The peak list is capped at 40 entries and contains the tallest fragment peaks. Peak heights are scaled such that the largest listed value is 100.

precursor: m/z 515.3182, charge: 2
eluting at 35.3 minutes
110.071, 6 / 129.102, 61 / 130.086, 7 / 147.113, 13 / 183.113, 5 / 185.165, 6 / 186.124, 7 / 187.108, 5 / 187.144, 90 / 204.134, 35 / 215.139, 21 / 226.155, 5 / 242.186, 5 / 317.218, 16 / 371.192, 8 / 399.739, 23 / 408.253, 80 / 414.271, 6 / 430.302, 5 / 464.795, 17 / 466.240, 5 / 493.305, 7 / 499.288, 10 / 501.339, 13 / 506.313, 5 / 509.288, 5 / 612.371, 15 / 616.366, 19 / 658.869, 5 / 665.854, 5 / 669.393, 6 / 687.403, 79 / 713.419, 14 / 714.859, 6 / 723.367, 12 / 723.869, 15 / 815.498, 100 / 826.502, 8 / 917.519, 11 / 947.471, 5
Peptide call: TLKADALLGK
Probability correct: 0.99
Theoretical neutral mass: 1028.6230 Da
Matched intensity: 84%
Cleavages seen: 9 of 9
From protein: NEDD4-like E3 ubiquitin-protein ligase WWP1 (WWP1, Q9H0M0)
Position in protein: 87-96
Taxon: Homo sapiens
Residues the ladder does not order: none
Assignments:
- 147.11: y1 +K
- 204.13: y2 +G
- 317.22: y3 +L
- 430.30: y4 +L
- 501.34: y5 +A
- 616.37: y6 +D
- 687.40: y7 +A
- 815.50: y8 +K
- 408.25: y8²⁺
- 464.80: y9²⁺ +L
- 215.14: b2 +TL
- 414.27: b4 +KA
- 713.42: b7 +DAL
- 826.50: b8 +L
- 129.10: y1-H2O
- 130.09: y1-NH3
- 186.12: y2-H2O
- 187.11: y2-NH3
- 669.39: y7-H2O
- 399.74: y8-NH3²⁺
- 187.14: a2
- 506.31: precursor-H2O²⁺
- 242.19: internal LK
- 371.19: internal ADAL

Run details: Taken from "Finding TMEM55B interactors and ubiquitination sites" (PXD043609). The analysed material came from Homo sapiens. The study asks how the lysosomal protein TMEM55B coordinates cellular responses to oxidative stress. GFP-tagged TMEM55B (wild type or the PPXY-motif mutant P66A) was immunoprecipitated from U2OS cells treated with or without sodium arsenite, and the interactors and ubiquitination sites of TMEM55B were identified by mass spectrometry. Recorded for this sample: strain: U2OS; material: cells; genotype: overexpression of TMEM55B-GFP; extract: GFP immunoprecipitation, gel bands. Proteins were proteolysed with trypsin. Fragmentation: HCD; instrument: Orbitrap Fusion Lumos.